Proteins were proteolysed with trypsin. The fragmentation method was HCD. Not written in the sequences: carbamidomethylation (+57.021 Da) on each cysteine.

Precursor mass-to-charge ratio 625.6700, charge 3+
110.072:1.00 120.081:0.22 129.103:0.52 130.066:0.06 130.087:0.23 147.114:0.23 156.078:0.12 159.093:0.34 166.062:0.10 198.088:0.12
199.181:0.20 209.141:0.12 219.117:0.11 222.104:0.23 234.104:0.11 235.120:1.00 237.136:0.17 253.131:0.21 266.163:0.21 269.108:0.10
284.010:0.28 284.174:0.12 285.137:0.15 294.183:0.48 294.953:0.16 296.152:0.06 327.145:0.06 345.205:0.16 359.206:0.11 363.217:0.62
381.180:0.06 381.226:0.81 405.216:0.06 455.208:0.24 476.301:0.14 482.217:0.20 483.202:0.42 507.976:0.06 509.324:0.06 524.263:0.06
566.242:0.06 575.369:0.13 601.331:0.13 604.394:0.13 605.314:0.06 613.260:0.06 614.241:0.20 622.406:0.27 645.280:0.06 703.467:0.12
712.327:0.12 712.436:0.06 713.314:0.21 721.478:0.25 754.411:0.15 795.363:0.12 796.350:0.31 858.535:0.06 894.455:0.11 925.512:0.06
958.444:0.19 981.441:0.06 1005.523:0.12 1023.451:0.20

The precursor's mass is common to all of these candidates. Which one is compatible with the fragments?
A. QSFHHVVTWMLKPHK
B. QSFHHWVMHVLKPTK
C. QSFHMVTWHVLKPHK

Result: C, QSFHMVTWHVLKPHK.

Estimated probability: 99%
Interpreted peaks:
- immonium H, 110.07
- y3, 381.23
- y3-18, 363.22
- y1-18, 129.10
- b4-17, 483.20
- immonium W, 159.09
- y5, 622.41
- y6, 721.48
- y1-17, 130.09
- y1, 147.11
- immonium F, 120.08
- b6-17, 713.31
- y2-18, 266.16
- b4-18, 482.22
- b5-17, 614.24
- internal-LKPH, 476.30
- b2-18, 198.09
- y2, 284.17
- b6-18, 712.33
- b5-18, 613.26
- y4, 509.32
- internal-VTWH, 524.26
- y7, 858.54